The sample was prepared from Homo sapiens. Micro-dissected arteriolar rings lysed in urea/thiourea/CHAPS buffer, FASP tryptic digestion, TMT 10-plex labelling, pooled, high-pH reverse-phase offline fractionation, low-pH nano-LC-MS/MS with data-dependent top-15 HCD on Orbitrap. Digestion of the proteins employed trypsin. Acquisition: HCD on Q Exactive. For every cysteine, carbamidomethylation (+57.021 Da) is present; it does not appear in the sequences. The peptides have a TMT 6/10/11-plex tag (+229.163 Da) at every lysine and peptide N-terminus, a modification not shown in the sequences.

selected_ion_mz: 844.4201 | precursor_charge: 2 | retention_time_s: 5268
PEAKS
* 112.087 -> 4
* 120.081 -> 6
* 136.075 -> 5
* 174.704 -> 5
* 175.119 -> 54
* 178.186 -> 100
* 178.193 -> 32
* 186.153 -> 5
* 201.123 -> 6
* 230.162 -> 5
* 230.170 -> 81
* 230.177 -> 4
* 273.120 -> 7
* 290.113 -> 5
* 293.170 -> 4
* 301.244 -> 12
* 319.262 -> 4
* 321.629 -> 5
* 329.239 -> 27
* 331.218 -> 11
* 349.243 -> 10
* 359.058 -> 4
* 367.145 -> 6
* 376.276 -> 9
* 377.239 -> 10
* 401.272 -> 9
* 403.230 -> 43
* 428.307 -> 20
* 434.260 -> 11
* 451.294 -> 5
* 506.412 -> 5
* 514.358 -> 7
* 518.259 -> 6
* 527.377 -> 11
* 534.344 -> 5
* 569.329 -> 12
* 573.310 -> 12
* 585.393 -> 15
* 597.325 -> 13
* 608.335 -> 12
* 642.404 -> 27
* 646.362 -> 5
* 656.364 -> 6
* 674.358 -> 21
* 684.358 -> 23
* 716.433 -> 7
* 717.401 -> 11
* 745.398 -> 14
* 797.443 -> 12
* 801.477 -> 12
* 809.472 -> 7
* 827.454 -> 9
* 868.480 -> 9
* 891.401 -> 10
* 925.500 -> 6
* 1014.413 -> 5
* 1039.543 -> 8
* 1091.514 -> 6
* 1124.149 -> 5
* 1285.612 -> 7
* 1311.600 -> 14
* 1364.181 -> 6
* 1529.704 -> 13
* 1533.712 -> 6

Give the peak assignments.
Imm-R-17 112.087, Imm-F 120.081, Imm-Y 136.075, y1 175.119, tag ion 230.170, y2-17 273.120, a1 349.243, b1 377.239, y3 403.230, b2 434.260, y4 518.259, a3 569.329, b3 597.325, a4 656.364, b4 684.358, b5 797.443, b6 868.480, y8 891.401, b7 925.500, b8 1039.543, y10 1091.514, b10 1285.612, y12 1311.600

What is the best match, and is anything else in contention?
FGYSIAGNMDLDR 0.99

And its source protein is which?
Integrin alpha-6 (ITGA6, P23229), residues 471 to 483.